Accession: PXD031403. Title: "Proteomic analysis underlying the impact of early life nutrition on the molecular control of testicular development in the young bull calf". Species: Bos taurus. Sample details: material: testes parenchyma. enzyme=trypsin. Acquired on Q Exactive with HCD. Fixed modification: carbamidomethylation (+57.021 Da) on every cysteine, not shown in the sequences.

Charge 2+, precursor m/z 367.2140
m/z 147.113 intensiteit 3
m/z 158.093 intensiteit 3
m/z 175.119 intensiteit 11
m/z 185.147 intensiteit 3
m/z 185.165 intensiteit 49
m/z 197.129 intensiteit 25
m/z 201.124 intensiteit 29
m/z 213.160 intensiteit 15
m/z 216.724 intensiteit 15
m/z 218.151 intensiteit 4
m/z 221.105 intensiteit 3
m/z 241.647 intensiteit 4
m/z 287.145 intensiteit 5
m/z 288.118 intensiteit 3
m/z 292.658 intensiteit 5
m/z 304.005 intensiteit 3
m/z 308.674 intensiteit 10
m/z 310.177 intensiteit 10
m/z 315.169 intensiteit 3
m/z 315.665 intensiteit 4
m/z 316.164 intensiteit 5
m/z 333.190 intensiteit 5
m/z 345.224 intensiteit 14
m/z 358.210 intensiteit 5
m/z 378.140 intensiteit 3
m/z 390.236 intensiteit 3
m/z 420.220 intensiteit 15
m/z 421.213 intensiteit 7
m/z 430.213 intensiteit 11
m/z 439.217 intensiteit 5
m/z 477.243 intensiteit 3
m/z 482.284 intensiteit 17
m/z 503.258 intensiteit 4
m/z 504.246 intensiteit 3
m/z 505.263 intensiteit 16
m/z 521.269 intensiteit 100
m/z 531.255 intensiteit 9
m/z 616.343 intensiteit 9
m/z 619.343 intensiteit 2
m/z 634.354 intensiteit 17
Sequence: VLTSSAR
Reliability: high, 99%
Mods: none
Explained intensity: 54%
Backbone bonds with an ion: 5 of 6
Source protein: Albumin (ALB, A0A140T897)
Taxon: Bos taurus
Observed mass: 732.413 Da
Peak annotations:
m/z 147.113 intensiteit 3 (unknown)
m/z 158.093 intensiteit 3 (y1-NH3)
m/z 175.119 intensiteit 11 (y1)
m/z 185.147 intensiteit 3 (unknown)
m/z 185.165 intensiteit 49 (a2)
m/z 197.129 intensiteit 25 (unknown)
m/z 201.124 intensiteit 29 (unknown)
m/z 213.160 intensiteit 15 (b2)
m/z 216.724 intensiteit 15 (unknown)
m/z 218.151 intensiteit 4 (unknown)
m/z 221.105 intensiteit 3 (unknown)
m/z 241.647 intensiteit 4 (unknown)
m/z 287.145 intensiteit 5 (unknown)
m/z 288.118 intensiteit 3 (unknown)
m/z 292.658 intensiteit 5 (unknown)
m/z 304.005 intensiteit 3 (unknown)
m/z 308.674 intensiteit 10 (y6-H2O²⁺)
m/z 310.177 intensiteit 10 (unknown)
m/z 315.169 intensiteit 3 (unknown)
m/z 315.665 intensiteit 4 (unknown)
m/z 316.164 intensiteit 5 (y3-NH3)
m/z 333.190 intensiteit 5 (y3)
m/z 345.224 intensiteit 14 (unknown)
m/z 358.210 intensiteit 5 (precursor-H2O²⁺)
m/z 378.140 intensiteit 3 (unknown)
m/z 390.236 intensiteit 3 (unknown)
m/z 420.220 intensiteit 15 (y4)
m/z 421.213 intensiteit 7 (unknown)
m/z 430.213 intensiteit 11 (unknown)
m/z 439.217 intensiteit 5 (unknown)
m/z 477.243 intensiteit 3 (unknown)
m/z 482.284 intensiteit 17 (unknown)
m/z 503.258 intensiteit 4 (y5-H2O)
m/z 504.246 intensiteit 3 (y5-NH3)
m/z 505.263 intensiteit 16 (unknown)
m/z 521.269 intensiteit 100 (y5)
m/z 531.255 intensiteit 9 (unknown)
m/z 616.343 intensiteit 9 (y6-H2O)
m/z 619.343 intensiteit 2 (unknown)
m/z 634.354 intensiteit 17 (y6)